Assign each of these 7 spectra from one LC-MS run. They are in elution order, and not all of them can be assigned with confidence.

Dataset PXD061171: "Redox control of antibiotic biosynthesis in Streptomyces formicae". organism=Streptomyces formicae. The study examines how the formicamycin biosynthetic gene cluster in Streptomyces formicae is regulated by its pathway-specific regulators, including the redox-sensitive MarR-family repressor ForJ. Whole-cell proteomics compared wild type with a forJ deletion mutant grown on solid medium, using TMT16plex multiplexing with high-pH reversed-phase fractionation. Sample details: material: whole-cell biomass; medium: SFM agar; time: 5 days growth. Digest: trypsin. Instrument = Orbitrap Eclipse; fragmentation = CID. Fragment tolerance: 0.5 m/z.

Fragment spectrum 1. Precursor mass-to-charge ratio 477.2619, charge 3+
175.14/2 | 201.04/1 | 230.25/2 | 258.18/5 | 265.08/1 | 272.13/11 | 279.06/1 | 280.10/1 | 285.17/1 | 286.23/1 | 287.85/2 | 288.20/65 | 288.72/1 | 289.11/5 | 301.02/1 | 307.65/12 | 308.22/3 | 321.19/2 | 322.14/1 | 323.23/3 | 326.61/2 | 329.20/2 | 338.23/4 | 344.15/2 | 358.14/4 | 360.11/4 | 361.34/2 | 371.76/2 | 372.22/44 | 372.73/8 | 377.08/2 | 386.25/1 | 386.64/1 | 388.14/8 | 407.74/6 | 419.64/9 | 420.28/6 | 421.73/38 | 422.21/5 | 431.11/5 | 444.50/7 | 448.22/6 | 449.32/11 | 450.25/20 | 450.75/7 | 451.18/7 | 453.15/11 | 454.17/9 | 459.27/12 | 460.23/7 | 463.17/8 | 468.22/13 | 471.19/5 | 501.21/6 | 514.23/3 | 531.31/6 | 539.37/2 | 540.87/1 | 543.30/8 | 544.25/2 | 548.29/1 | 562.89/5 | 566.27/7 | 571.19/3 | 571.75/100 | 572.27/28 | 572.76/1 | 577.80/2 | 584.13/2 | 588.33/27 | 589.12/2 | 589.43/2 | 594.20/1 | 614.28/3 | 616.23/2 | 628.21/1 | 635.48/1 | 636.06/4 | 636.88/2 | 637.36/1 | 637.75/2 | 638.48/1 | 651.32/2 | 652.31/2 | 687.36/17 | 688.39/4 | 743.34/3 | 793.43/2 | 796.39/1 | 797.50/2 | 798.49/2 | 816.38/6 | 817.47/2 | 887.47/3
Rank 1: (tmtpro)-THAEVGAGDLR
Conf.: 99%
Bonds covered: 7 of 10
Protein match: Phage shock protein PspC N-terminal domain-containing protein (KY5_4880c, A0A291QEA2)
Protein positions: 372-382
Taxon: Streptomyces formicae
Peak assignments:
m/z 175.14: y1
m/z 272.13: b2^2+
m/z 288.20: y2
m/z 307.65: b3^2+
m/z 372.22: b4^2+
m/z 421.73: b5^2+
m/z 450.25: b6^2+
m/z 531.31: y5
m/z 543.30: b2
m/z 544.25: b2 13C
m/z 571.75: b9^2+
m/z 588.33: y6
m/z 614.28: b3
m/z 687.36: y7
m/z 688.39: y7 13C
m/z 743.34: b4
m/z 816.38: y8
m/z 817.47: y8 13C
m/z 887.47: y9

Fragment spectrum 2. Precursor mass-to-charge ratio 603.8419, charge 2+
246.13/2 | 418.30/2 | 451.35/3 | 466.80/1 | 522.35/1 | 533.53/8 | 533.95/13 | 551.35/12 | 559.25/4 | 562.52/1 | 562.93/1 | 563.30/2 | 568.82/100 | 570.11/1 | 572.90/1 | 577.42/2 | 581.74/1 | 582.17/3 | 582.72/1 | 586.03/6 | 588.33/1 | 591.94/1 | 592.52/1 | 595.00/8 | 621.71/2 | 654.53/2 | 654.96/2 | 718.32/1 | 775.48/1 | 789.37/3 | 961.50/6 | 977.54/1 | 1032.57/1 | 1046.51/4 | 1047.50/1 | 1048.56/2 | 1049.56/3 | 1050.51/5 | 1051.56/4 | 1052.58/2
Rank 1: (tmtpro)-LATGGAGEAR
Conf.: 80%
Peak assignments:
m/z 246.13: y2
m/z 418.30: b1
m/z 595.00: precursor-18^2+
m/z 789.37: y9
m/z 961.50: b8

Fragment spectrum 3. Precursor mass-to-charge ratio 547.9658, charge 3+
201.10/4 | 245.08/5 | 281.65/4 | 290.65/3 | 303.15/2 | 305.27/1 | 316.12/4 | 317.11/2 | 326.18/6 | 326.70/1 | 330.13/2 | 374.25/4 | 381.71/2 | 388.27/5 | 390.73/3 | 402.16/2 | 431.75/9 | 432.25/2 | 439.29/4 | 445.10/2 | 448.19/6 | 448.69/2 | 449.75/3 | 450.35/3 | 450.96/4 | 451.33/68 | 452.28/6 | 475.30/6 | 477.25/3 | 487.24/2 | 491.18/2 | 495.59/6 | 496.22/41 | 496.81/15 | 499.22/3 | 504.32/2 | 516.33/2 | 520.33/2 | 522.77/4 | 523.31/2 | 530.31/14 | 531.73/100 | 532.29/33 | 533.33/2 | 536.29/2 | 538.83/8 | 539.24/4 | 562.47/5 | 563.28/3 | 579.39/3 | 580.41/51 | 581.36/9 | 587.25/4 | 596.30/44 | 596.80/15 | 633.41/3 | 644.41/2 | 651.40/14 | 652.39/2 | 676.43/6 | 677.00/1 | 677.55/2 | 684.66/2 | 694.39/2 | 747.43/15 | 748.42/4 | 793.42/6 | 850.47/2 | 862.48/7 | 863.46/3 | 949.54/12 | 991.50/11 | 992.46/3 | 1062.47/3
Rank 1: (tmtpro)-EELADEAEK(tmtpro)
Conf.: 99%
Bonds covered: 6 of 8
Protein match: ATPase involved in DNA repair (KY5_1296, A0A291Q4B5)
Protein positions: 281-289
Taxon: Streptomyces formicae
Peak assignments:
m/z 374.25: b4^2+
m/z 390.73: y4^2+
m/z 431.75: b5^2+
m/z 451.33: y1
m/z 452.28: y1 13C
m/z 496.22: b6^2+
m/z 531.73: b7^2+
m/z 580.41: y2
m/z 581.36: y2 13C
m/z 596.30: b8^2+
m/z 633.41: y3-18
m/z 651.40: y3
m/z 652.39: y3 13C
m/z 676.43: b3
m/z 747.43: b4
m/z 748.42: b4 13C
m/z 862.48: b5
m/z 863.46: b5 13C
m/z 949.54: y6-17
m/z 991.50: b6
m/z 992.46: b6 13C
m/z 1062.47: b7

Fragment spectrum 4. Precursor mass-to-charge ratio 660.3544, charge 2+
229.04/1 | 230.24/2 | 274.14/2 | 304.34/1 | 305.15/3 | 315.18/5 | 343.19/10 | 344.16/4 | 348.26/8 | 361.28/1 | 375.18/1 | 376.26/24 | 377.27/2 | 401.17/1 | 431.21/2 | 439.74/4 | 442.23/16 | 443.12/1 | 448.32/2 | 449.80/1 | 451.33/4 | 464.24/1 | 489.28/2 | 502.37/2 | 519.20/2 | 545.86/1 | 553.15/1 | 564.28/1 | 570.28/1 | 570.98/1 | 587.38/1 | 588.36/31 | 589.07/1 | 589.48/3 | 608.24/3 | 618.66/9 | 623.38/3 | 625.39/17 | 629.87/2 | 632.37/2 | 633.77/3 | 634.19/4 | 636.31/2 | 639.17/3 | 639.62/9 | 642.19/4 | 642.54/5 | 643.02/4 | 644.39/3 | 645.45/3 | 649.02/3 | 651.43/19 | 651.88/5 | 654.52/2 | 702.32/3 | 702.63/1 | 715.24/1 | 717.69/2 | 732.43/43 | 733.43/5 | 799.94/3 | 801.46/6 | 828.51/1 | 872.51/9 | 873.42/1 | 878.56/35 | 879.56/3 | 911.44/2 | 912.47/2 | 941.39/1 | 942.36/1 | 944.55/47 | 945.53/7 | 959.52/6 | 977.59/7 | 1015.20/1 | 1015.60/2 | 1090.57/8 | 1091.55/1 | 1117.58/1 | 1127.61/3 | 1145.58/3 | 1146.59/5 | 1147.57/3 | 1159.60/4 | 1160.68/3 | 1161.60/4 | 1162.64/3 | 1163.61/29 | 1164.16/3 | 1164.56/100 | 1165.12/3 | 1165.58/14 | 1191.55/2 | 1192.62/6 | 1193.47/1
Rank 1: (tmtpro)-APDNVASWR
Conf.: 99%
Bonds covered: 7 of 8
Protein match: Streptogrisin-C (Serine protease C) (SGPC) (KY5_6144, A0A291QHT4)
Protein positions: 149-157
Taxon: Streptomyces formicae
Peak assignments:
m/z 343.19: y2-18
m/z 348.26: a1
m/z 376.26: b1
m/z 377.27: b1 13C
m/z 431.21: y3-17
m/z 519.20: y4
m/z 588.36: b3
m/z 651.43: precursor-18^2+
m/z 702.32: b4
m/z 732.43: y6
m/z 733.43: y6 13C
m/z 801.46: b5
m/z 872.51: b6
m/z 873.42: b6 13C
m/z 944.55: y8
m/z 945.53: y8 13C
m/z 959.52: b7
m/z 1127.61: b8-18
m/z 1145.58: b8

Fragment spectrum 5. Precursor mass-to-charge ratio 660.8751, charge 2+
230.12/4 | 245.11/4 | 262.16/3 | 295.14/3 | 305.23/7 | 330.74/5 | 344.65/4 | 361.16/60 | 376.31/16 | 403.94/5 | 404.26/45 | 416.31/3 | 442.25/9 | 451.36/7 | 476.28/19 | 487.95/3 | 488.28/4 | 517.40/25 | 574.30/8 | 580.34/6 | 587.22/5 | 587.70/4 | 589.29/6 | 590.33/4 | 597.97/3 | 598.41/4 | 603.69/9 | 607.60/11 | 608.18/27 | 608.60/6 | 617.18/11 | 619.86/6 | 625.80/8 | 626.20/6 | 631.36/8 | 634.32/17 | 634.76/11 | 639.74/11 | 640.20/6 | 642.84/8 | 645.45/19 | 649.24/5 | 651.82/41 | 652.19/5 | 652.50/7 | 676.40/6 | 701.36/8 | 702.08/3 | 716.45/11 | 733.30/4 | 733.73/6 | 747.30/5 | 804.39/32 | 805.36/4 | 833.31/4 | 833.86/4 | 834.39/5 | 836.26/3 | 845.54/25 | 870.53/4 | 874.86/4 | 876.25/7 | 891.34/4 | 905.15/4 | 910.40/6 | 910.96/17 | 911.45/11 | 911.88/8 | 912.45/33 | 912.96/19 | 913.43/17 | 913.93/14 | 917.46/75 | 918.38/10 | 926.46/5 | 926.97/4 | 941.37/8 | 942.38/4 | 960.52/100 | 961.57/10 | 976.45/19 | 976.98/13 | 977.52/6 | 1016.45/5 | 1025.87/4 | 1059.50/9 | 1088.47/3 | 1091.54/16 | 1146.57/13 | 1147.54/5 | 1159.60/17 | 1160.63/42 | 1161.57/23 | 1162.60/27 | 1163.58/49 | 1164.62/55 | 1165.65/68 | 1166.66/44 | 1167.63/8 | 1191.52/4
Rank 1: (tmtpro)-VLGAAEDVSR
Conf.: 99%
Bonds covered: 9 of 9
Protein match: Putative dipeptidase (KY5_3220c, A0A291Q9J8)
Protein positions: 367-376
Taxon: Streptomyces formicae
Peak assignments:
m/z 245.11: y2-17
m/z 262.16: y2
m/z 361.16: y3
m/z 376.31: a1
m/z 404.26: b1
m/z 476.28: y4
m/z 517.40: b2
m/z 574.30: b3
m/z 587.22: y5-18
m/z 645.45: b4
m/z 651.82: precursor-18^2+
m/z 676.40: y6
m/z 716.45: b5
m/z 747.30: y7
m/z 804.39: y8
m/z 805.36: y8 13C
m/z 845.54: b6
m/z 917.46: y9
m/z 918.38: y9 13C
m/z 960.52: b7
m/z 961.57: b7 13C
m/z 1059.50: b8
m/z 1146.57: b9
m/z 1147.54: b9 13C

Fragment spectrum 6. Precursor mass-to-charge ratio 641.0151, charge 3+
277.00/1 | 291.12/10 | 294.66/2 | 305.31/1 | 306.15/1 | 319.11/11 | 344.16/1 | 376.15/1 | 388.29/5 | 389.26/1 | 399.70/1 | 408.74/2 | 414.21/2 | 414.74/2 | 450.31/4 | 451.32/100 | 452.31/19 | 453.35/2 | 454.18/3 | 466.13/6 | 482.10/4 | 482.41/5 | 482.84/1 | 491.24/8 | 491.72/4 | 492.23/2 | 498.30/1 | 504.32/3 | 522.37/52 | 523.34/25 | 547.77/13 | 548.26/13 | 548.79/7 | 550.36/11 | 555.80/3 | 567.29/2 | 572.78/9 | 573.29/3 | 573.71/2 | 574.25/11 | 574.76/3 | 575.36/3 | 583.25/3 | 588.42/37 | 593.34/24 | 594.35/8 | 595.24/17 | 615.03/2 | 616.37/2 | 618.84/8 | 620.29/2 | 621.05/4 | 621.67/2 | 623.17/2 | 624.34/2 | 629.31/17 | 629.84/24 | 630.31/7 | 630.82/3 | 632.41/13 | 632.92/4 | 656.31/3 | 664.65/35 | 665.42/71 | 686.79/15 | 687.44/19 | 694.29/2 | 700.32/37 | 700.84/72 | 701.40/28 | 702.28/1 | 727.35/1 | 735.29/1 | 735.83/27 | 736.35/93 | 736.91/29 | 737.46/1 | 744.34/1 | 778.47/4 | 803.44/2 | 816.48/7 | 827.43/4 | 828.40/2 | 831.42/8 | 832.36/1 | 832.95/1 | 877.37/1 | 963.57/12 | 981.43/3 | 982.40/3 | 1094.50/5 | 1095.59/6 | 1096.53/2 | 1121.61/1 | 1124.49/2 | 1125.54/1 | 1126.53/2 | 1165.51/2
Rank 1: (tmtpro)-GFDNNELYAAAK(tmtpro)
Conf.: 99%
Bonds covered: 7 of 11
Protein match: Pyridoxal 5'-phosphate synthase subunit PdxS (pdxS, A0A291Q494)
Protein positions: 186-197
Taxon: Streptomyces formicae
Peak assignments:
m/z 451.32: y1
m/z 452.31: y1 13C
m/z 491.24: b6^2+ or b2-18
m/z 504.32: y2-18
m/z 522.37: y2
m/z 548.26: b7^2+
m/z 593.34: y3
m/z 594.35: y3 13C
m/z 624.34: b3
m/z 629.31: b8^2+
m/z 664.65: y4 or b9^2+
m/z 700.84: b10^2+
m/z 736.35: b11^2+
m/z 827.43: y5
m/z 828.40: y5 13C
m/z 981.43: b6
m/z 1094.50: b7

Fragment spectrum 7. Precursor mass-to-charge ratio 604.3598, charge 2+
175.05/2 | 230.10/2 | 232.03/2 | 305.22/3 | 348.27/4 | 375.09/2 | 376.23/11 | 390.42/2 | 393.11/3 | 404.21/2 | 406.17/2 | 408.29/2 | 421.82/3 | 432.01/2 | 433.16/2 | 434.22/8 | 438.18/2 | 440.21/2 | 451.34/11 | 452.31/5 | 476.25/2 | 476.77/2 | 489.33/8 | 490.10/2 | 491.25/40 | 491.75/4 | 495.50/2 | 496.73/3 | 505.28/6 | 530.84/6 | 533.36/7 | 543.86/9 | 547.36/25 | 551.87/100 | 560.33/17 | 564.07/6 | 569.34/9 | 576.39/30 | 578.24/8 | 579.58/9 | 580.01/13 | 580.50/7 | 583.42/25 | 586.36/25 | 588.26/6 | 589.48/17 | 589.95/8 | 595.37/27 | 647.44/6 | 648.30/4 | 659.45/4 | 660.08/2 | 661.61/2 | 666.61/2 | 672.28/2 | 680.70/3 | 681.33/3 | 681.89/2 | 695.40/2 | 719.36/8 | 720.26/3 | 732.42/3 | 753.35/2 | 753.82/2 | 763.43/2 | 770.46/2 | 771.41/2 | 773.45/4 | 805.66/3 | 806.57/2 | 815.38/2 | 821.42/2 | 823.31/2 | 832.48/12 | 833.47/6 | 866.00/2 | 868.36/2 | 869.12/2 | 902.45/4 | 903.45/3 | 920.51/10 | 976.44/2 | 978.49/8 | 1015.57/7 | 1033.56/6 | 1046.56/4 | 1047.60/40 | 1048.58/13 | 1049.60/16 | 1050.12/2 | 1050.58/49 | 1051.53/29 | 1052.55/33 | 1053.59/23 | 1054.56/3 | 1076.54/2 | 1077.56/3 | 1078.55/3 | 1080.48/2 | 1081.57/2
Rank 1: (tmtpro)-ALASWSIR
Conf.: 90%
Bonds covered: 6 of 7
Protein match: Tetratricopeptide repeat family (KY5_6582, A0A291QIG9)
Protein positions: 664-671
Taxon: Streptomyces formicae
Peak assignments:
m/z 348.27: a1
m/z 376.23: b1
m/z 489.33: b2
m/z 560.33: b3
m/z 595.37: precursor-18^2+
m/z 647.44: b4
m/z 719.36: y6
m/z 720.26: y6 13C
m/z 832.48: y7
m/z 902.45: b6-18
m/z 903.45: b6-18 13C
m/z 920.51: b6
m/z 1015.57: b7-18
m/z 1033.56: b7